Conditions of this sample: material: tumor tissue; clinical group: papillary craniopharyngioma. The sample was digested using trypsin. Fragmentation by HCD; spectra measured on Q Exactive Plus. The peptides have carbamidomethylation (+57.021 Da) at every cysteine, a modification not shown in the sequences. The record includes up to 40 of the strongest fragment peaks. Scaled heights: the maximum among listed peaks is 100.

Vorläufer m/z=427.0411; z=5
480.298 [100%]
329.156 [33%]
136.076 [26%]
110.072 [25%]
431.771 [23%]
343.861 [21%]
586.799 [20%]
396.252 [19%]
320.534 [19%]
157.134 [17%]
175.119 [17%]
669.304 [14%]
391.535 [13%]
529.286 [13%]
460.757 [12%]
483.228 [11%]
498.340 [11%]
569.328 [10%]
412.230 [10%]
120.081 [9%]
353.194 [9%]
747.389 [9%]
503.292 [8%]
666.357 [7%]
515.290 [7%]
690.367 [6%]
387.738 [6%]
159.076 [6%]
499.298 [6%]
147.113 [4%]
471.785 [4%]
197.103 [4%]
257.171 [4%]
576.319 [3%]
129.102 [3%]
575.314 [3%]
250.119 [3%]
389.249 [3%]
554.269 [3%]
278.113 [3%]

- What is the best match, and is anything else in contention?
  - GRDPGALRPHDPAHRPLLR, 99%

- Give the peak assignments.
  {"imm. H": 110.072, "y1": 175.119, "b2-NH3": 197.103, "y8+++": 320.534, "b3": 329.156, "b10+++": 353.194, "y6-NH3++": 387.738, "b11+++": 391.535, "y6++": 396.252, "b8++": 412.230, "y7++": 431.771, "b9++": 460.757, "y8-NH3++": 471.785, "y8++": 480.298, "b5": 483.228, "y4": 498.340, "b10++": 529.286, "b6": 554.269, "y15+++": 569.328, "b11++": 586.799}

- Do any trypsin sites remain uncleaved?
  After R2; 1 in total.

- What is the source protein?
  Extracellular serine/threonine protein kinase FAM20C (FAM20C, Q8IXL6), residues 123 to 141.